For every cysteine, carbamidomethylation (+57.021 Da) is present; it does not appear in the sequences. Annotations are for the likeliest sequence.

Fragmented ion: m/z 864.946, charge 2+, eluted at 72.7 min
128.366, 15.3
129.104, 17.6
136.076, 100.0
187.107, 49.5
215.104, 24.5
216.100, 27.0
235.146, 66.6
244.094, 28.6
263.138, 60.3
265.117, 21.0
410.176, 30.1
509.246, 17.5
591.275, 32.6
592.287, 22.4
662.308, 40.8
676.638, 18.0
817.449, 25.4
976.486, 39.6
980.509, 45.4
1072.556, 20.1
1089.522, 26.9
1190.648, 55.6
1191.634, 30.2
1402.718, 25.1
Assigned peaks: 129.104: y1-H2O; 136.076: imm. Y; 235.146: a2; 263.138: b2; 265.117: internal-YT; 509.246: b4-H2O; 591.275: y5; 662.308: y6; 976.486: y9
Proposed peptides:
#1 VYYTILSNLASDNQK | good, 90%
Modified residues: none
Calculated monoisotopic mass: 1727.8730 Da
Backbone bonds with an ion: 4 of 14
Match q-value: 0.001
Protein: Ribosome-binding factor A (rbfA, Q97S56)
Position in protein: 50-64
Protein's organism: Streptococcus pneumoniae
Precursor neutral mass: 1727.877 Da
Order not fixed by the main ion series: V1-Y2, Y3-L6, S7-L9, S11-K15

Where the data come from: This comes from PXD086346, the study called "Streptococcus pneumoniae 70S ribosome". The sample analysed here came from Streptococcus pneumoniae TIGR4. Sample conditions: strain: TIGR4; material: purified 70S ribosome; extract: in-gel trypsin digest, three gel slices. The protein sample was treated with trypsin for digestion. Tandem mass spectra were obtained on Q Exactive HF.